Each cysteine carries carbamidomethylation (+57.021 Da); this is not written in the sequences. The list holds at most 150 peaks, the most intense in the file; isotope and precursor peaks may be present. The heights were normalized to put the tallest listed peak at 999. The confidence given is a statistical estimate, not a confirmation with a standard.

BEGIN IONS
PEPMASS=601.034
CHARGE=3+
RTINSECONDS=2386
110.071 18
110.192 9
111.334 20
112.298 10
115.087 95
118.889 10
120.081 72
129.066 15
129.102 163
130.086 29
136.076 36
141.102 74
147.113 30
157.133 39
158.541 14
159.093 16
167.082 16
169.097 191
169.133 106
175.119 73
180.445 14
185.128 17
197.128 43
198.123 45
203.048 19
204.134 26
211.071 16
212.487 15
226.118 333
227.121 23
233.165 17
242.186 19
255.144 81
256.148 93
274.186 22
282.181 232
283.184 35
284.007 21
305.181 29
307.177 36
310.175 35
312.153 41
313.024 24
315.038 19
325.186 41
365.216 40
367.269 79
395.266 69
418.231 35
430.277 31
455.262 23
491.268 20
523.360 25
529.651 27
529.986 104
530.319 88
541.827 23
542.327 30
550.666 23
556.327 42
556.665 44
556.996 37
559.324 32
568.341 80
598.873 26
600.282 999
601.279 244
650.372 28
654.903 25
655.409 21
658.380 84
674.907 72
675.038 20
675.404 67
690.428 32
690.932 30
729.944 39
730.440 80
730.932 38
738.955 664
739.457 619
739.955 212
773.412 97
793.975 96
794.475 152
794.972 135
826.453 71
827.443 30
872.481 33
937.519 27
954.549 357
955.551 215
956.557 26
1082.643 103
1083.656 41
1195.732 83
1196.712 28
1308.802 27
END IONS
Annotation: 147.113 = y(1), 204.134 = y(2), 305.181 = y(3), 954.549 = y(8), 1082.643 = y(9), 541.827 = y(9)(2+), 1195.732 = y(10), 1308.802 = y(11), 654.903 = y(11)(2+), 690.428 = y(12)(2+), 738.955 = y(13)(2+), 197.128 = b(2), 325.186 = b(3), 129.102 = y(1)-H2O, 130.086 = y(1)-NH3, 937.519 = y(8)-NH3, 729.944 = y(13)-H2O(2+), 730.440 = y(13)-NH3(2+), 793.975 = y(14)-H2O(2+), 794.475 = y(14)-NH3(2+), 307.177 = b(3)-H2O, 169.133 = a(2), 141.102 = internal PA-CO, 157.133 = internal AI-CO, 169.097 = internal PA, 185.128 = internal AI, 198.123 = internal PQ-CO, 226.118 = internal PQ, 242.186 = internal LK, 282.181 = internal PAI, 395.266 = internal PAIL, 523.360 = internal PAILK, 650.372 = internal PRPLW, 159.093 = imm. W, 227.121 = internal PQ+i, 283.184 = internal PAI+i, 542.327 = y(9)(2+)+i, 655.409 = y(11)(2+)+i, 690.932 = y(12)(2+)+i, 739.457 = y(13)(2+)+i, 739.955 = y(13)(2+)+2i, 794.972 = y(14)-NH3(2+)+i, 955.551 = y(8)+i, 956.557 = y(8)+2i
Candidate sequences:
- VPQPAILKPRPLWTGK: 99%
Molecular formula: C86H141N23O19
Calculated mass: 1800.0774 Da
Explained intensity: 58%
Source protein: DNA-directed RNA polymerase II subunit RPB1 (POLR2A, P24928)
Protein positions: 574-589
Organism: Homo sapiens
Precursor neutral mass: 1800.080 Da
Order not shown by the fragments: V1-P2, P9-W13

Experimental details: Sample: Homo sapiens. The enzyme used for digestion was trypsin. MS2 fragmentation method: HCD.